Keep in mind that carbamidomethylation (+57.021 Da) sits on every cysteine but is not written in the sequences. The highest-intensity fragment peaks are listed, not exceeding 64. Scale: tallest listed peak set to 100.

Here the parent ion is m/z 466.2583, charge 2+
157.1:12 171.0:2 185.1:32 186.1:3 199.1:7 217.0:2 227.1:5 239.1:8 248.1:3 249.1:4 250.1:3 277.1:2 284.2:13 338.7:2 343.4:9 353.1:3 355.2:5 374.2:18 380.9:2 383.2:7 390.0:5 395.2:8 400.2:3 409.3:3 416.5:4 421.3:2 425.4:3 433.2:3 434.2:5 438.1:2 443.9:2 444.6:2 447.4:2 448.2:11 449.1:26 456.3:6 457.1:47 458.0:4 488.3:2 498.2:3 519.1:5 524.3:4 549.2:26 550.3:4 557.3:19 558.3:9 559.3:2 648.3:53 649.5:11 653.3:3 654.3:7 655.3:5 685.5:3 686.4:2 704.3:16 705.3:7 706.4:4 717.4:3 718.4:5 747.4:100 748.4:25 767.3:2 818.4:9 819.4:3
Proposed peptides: {"LAVVDETGK": "99%"}
Chemical formula: C40H70N10O15 | Precursor error: -0.2 ppm | Matched intensity: 61% | Backbone bonds with an ion: 5 of 8 | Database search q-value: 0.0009 | Taxon: Thermaerobacillus caldiproteolyticus | Neutral mass: 930.502 Da | Residues the ladder does not order: E6-K9
Peak labels: 747.4: y7 | 648.3: y6 | 457.1: prec-H2O^2 | 185.1: b2 | 549.2: y5 | 748.4: y7 M+1 | 374.2: y7^2 | 284.2: b3 | 157.1: a2 | 649.5: y6 M+1 | 818.4: y8 | 383.2: b4 | 434.2: y4 | 355.2: a4 | 550.3: y5 M+1 | 498.2: b5 | 819.4: y8 M+1 | 767.3: b8-H2O

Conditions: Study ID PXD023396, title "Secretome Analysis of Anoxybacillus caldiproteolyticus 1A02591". This one is from Thermaerobacillus caldiproteolyticus. The sample: strain: 1A02591; material: culture supernatant (secretome); medium: casein medium (0.3% casein, 0.2% yeast extract, artificial seawater, pH 7.5); time: 12 h growth at 55°C; extract: TCA/acetone precipitated proteins, trypsin digest; genome: JAEILW000000000. The enzyme used for digestion was trypsin. MS2 spectra: CID, acquired on LTQ Orbitrap Elite. MS2 resolution: low (0.5 m/z tolerance).